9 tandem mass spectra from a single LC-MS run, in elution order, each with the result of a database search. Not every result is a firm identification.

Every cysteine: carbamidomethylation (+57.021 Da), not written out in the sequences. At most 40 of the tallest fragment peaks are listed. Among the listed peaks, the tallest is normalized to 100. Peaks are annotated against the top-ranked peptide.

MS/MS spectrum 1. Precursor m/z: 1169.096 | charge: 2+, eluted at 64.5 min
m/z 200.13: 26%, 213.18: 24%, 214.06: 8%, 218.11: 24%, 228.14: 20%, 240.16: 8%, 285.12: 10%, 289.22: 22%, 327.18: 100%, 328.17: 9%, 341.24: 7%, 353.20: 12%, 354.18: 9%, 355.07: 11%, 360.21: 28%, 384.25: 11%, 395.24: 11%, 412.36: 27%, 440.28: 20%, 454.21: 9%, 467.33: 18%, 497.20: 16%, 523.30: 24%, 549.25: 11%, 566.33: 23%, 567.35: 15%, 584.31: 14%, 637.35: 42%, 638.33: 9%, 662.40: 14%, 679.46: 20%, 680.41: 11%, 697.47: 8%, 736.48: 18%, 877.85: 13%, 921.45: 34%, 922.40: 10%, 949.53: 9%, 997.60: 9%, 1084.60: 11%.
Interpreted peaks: 200.13 is y2-H2O, 213.18 is b2, 218.11 is y2, 289.22 is y3, 327.18 is b3, 360.21 is y4, 412.36 is a4, 440.28 is b4, 497.20 is b5, 523.30 is y5, 566.33 is b6-H2O, 584.31 is b6, 637.35 is y6, 638.33 is y6 13C, 679.46 is b7-H2O, 697.47 is b7, 736.48 is y7, 921.45 is y9, 922.40 is y9 13C, 949.53 is y19++, 997.60 is b10, 1084.60 is y10
Rank 1: IVNIGSIN[Deamidated]GQAGQYGQVNYAAAK
Certainty: 0.85
Lower-ranked matches: IVNIGSINGQ[Deamidated]AGQYGQVNYAAAK (prob. 0.10)

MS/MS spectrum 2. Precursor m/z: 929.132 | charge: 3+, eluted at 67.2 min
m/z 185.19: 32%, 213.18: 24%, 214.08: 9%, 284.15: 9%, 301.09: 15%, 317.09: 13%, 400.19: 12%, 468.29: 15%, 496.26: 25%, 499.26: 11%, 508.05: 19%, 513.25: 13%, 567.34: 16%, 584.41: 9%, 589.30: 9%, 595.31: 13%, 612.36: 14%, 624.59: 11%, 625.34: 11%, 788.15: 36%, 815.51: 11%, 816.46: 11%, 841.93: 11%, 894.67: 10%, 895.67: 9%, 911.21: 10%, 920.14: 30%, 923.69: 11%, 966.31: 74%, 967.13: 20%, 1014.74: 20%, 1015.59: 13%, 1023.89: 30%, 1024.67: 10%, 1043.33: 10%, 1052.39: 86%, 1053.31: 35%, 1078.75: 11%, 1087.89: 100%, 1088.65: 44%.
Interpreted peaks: 185.19 is a2, 213.18 is b2, 284.15 is b3, 496.26 is b5-NH3, 508.05 is y8++, 513.25 is b5, 589.30 is y4, 595.31 is b6-NH3, 612.36 is b6, 788.15 is y13++, 815.51 is y6, 966.31 is y17++, 1014.74 is y18-H2O++ or y8, 1023.89 is y18++, 1052.39 is y19++, 1087.89 is y20++
Rank 1: VLADNVAGN[Deamidated]AAVDFANIDKAPEERER
Certainty: 0.50
Lower-ranked matches: VLADNVAGNAAVDFAN[Deamidated]IDKAPEERER (prob. 0.25)

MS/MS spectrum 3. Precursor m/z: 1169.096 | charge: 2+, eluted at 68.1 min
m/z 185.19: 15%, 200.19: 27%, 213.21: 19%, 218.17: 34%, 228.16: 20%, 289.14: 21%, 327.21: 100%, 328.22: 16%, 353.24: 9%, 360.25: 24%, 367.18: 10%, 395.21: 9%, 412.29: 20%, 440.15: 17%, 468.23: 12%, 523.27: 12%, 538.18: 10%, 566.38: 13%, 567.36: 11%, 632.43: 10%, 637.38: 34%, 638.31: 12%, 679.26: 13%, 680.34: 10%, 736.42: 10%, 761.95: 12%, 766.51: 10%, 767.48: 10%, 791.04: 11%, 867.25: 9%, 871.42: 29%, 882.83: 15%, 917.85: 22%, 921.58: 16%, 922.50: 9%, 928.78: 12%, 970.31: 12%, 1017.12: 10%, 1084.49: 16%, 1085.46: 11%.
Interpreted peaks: 185.19 is a2, 200.19 is y2-H2O, 213.21 is b2, 218.17 is y2, 289.14 is y3, 327.21 is b3, 360.25 is y4, 412.29 is a4, 523.27 is y5, 566.38 is b6-H2O, 637.38 is y6, 638.31 is y6 13C, 736.42 is y7, 921.58 is y9, 922.50 is y9 13C, 1084.49 is y10, 1085.46 is y10 13C
Rank 1: IVNIGSIN[Deamidated]GQAGQYGQVNYAAAK
Certainty: 0.70
Lower-ranked matches: IVNIGSINGQ[Deamidated]AGQYGQVNYAAAK (prob. 0.10); IVNIGSINGQAGQ[Deamidated]YGQVNYAAAK (prob. 0.05); IVNIGSINGQAGQYGQ[Deamidated]VNYAAAK (prob. 0.05)

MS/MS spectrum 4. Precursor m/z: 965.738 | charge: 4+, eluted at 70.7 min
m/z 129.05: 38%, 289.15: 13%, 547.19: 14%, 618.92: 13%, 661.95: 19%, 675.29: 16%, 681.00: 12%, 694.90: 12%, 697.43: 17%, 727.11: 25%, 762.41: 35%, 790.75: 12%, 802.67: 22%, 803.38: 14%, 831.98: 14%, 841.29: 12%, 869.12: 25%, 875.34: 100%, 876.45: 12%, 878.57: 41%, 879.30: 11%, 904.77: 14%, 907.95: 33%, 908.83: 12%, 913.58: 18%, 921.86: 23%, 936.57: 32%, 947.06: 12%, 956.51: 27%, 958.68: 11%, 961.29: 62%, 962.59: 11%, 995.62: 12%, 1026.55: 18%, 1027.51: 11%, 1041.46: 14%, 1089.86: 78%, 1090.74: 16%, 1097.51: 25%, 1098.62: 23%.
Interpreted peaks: 289.15 is y3, 547.19 is y5, 618.92 is y11++, 661.95 is b12++, 675.29 is y6, 727.11 is y13++ or y19+++, 762.41 is y7, 790.75 is b15++ or y14++, 831.98 is b23+++ or b16-H2O++, 841.29 is b16++, 875.34 is y8, 876.45 is y8 13C, 878.57 is y24+++, 907.95 is b25+++, 913.58 is b8, 921.86 is y16++, 1026.55 is b9, 1027.51 is b9 13C, 1041.46 is y18++, 1089.86 is y19++, 1097.51 is b10
Rank 1: DEVERGQVLAKPGSITPHTDFQSEVYVLSKEEGGR with an M+2 precursor
Certainty: 0.80
Lower-ranked matches: DEVERGQVLAKPGSITPHTDFQ[Deamidated]SEVYVLSKEEGGR with an M+1 precursor (prob. 0.15)

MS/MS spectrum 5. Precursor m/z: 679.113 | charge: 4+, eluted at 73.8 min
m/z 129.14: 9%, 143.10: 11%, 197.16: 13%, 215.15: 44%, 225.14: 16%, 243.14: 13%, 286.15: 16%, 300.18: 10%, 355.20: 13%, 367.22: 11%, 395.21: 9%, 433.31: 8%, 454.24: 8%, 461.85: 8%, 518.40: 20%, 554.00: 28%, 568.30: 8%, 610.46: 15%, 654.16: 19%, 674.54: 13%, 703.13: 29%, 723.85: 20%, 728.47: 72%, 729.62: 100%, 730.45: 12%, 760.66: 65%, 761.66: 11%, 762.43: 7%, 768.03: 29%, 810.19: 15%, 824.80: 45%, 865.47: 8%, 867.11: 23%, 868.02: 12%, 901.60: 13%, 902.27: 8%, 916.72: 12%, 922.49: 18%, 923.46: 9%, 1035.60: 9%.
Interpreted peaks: 215.15 is a2, 225.14 is b2-H2O, 243.14 is b2, 286.15 is y3-NH3, 300.18 is b3, 395.21 is b4-H2O, 461.85 is y10++, 518.40 is y6 or y11++, 554.00 is y12++, 610.46 is y13++, 654.16 is y21+++, 674.54 is y15++, 703.13 is y16++, 728.47 is y8, 729.62 is y23+++, 760.66 is y17++, 768.03 is y24+++, 810.19 is y18++, 824.80 is y26+++, 865.47 is y9, 867.11 is y19++, 916.72 is y20++, 922.49 is y10, 923.46 is y10 13C, 1035.60 is y11
Rank 1: ELGLDPEKVNVN[Deamidated]GGAIALGHPIGASGAR
Certainty: 0.90
Lower-ranked matches: -

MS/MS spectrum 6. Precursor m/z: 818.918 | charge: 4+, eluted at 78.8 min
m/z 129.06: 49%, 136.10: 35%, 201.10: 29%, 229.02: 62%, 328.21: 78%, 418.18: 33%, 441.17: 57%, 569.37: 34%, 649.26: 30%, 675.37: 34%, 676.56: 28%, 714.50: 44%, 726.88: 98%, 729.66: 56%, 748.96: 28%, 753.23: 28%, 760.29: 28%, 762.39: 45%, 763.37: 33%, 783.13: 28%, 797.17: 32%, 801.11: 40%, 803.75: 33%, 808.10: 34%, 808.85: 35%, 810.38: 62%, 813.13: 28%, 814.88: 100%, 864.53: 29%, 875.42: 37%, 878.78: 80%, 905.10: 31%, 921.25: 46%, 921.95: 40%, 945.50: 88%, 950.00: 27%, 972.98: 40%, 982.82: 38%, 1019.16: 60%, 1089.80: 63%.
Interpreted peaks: 136.10 is Y immonium, 201.10 is a2, 229.02 is b2, 328.21 is b3, 418.18 is y4, 441.17 is b4 or b9++, 569.37 is y10++, 675.37 is y6, 726.88 is y19+++ or y13++, 760.29 is y20+++, 762.39 is y7, 864.53 is y15++, 875.42 is y8, 878.78 is y24+++, 921.95 is y16++, 982.82 is y27+++, 1019.16 is b19++, 1089.80 is y19++
Rank 1: [Carbamyl]-GQVLAKPGSITPHTDFQSEVYVLSKEEGGR
Certainty: 0.85
Lower-ranked matches: -

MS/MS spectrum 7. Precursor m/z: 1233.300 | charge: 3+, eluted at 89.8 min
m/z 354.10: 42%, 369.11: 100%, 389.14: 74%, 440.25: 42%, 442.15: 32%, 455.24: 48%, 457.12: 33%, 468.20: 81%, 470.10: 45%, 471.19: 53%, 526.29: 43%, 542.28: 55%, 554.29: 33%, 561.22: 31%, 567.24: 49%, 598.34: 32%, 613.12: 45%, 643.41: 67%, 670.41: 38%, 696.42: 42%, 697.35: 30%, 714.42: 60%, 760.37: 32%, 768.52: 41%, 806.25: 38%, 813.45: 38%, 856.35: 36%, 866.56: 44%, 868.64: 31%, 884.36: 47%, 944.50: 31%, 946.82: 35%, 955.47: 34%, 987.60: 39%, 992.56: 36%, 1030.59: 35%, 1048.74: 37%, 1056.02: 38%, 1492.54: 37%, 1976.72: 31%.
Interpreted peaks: 389.14 is y4, 554.29 is b6-H2O, 561.22 is y6, 643.41 is b7, 714.42 is b8, 813.45 is b9, 884.36 is b10, 955.47 is b11, 987.60 is y10, 1492.54 is y32++
Rank 1: WGVSAAAAVAAAPAAGGAAAPAAEEKTEFDVILTGDGGKK with an M+1 precursor
Certainty: 0.60
Lower-ranked matches: -

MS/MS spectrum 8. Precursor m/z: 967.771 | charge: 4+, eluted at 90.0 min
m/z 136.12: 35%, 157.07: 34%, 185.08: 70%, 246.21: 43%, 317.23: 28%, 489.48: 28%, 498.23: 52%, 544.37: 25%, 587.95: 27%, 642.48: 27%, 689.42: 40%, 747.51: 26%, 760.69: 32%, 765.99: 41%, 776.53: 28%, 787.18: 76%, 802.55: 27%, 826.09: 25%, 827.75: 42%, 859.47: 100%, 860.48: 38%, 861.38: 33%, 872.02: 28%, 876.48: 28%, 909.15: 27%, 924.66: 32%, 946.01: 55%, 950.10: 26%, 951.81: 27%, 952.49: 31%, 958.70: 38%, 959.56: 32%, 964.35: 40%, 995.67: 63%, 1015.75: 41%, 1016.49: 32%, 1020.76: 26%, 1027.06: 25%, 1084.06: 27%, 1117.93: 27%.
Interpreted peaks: 157.07 is a2, 185.08 is b2, 246.21 is y2, 317.23 is y3, 498.23 is b5-H2O, 689.42 is y7, 765.99 is b23+++, 787.18 is y17++, 802.55 is y8, 859.47 is y9, 860.48 is y9 13C, 951.81 is b29+++, 958.70 is y10, 1015.75 is y11, 1084.06 is b22++ or b34+++, 1117.93 is y35+++
Rank 1: IALAM[Oxidation]IEAAEAKGDLKPGGTIVEPTSGNTGVGLAMVAAVK with an M+1 precursor
Certainty: 0.85
Lower-ranked matches: -

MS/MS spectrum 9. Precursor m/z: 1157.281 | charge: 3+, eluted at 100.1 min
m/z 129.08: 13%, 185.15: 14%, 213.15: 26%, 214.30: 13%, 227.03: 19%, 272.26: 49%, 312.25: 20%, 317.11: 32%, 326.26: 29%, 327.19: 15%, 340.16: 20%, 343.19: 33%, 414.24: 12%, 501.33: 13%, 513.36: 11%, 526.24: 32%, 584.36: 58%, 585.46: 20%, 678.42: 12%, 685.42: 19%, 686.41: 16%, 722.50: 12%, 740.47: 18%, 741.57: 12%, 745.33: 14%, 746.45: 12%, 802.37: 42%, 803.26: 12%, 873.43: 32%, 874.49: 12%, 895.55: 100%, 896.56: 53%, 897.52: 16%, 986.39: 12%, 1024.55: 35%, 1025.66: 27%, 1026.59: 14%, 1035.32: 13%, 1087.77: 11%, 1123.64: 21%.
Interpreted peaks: 129.08 is y1-H2O, 185.15 is a2, 213.15 is b2, 317.11 is y3, 326.26 is b3, 343.19 is y7++, 584.36 is y6, 585.46 is y6 13C, 685.42 is y7, 722.50 is b7-H2O, 740.47 is b7, 895.55 is y9, 896.56 is y9 13C, 1024.55 is y10, 1025.66 is y10 13C, 1123.64 is y11
Rank 1: IVLVNSNPATIM[Oxidation]TDPELADATYVEPITPAVVAK with an M+1 precursor
Certainty: 0.90
Lower-ranked matches: -

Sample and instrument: The study's record names Rhizobium sp. Leaf68 and Sphingomonas sp. Leaf257. The sample was digested using trypsin. The spectra come from Orbitrap Fusion, and fragmentation was by HCD. Expect fragment mass errors of up to 0.5 m/z.